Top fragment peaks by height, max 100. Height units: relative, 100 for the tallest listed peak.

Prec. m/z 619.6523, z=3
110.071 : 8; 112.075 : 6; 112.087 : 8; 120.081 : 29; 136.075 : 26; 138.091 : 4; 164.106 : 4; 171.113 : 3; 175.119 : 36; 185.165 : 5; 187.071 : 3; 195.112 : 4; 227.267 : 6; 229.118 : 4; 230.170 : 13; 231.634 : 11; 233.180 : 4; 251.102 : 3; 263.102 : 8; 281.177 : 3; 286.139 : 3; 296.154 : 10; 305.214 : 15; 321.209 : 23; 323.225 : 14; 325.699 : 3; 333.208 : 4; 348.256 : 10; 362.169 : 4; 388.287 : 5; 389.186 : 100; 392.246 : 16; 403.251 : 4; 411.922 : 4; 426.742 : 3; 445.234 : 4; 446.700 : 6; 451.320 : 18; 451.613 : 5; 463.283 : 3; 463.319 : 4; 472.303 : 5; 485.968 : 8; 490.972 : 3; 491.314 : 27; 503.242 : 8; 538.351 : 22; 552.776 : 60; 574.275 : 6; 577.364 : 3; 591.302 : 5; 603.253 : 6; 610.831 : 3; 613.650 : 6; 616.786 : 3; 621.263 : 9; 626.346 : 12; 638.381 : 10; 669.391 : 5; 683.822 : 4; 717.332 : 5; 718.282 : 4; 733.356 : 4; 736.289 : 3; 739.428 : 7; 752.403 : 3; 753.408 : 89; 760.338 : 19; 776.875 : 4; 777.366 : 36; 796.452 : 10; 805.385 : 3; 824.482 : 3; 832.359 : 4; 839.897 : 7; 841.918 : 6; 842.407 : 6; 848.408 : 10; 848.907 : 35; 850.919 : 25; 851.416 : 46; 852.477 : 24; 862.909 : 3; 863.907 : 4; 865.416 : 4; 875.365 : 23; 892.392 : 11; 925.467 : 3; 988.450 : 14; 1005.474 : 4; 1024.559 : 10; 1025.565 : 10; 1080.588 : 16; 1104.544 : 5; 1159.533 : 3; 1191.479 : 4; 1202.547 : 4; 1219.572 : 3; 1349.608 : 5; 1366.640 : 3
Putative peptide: (+304.21)-SVFDVLDGEEMRR
Confidence: secure, 99%
Not ruled out: none close
Mods: a TMTpro tag on the N-terminus | Chemical formula: C73[13C]7H130N20[15N]2O26S | Matched intensity: 58% | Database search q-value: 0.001 | Measured neutral mass: 1855.935 Da
Peak annotations: Imm-R-17 at 112.087; Imm-F at 120.081; y1 at 175.119; int GE at 187.071; int LD at 229.118; y3^2+ at 231.634; int FD at 263.102; int LDG at 286.139; y4^2+ at 296.154; cleaved tag at 305.214; int VFD at 362.169; y6^2+ at 389.186; b1 at 392.246; y3-17 at 445.234; y7^2+ at 446.700; a2 at 463.319; b2 at 491.314; y8^2+ at 503.242; y9^2+ at 552.776; y4-17 at 574.275; y4 at 591.302; precursor-18^3+ at 613.650; b3 at 638.381; y11^2+ at 683.822; y12^2+ at 733.356; b4 at 753.408; y6-17 at 760.338; y6 at 777.366; a5 at 824.482; b12^2+ at 841.918; b5 at 852.477; y7-17 at 875.365; y7 at 892.392; y8-17 at 988.450; y8 at 1005.474; b7 at 1080.588; y9 at 1104.544; y10-17 at 1202.547; y10 at 1219.572; y11-17 at 1349.608; y11 at 1366.640

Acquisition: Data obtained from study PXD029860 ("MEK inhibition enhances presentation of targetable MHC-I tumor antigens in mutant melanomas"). The origin of the sample is Homo sapiens. Sample conditions: strain: SK-MEL-28; material: melanoma cells. The proteins were cleaved with trypsin. Fragmentation by HCD; spectra measured on Orbitrap Exploris 480.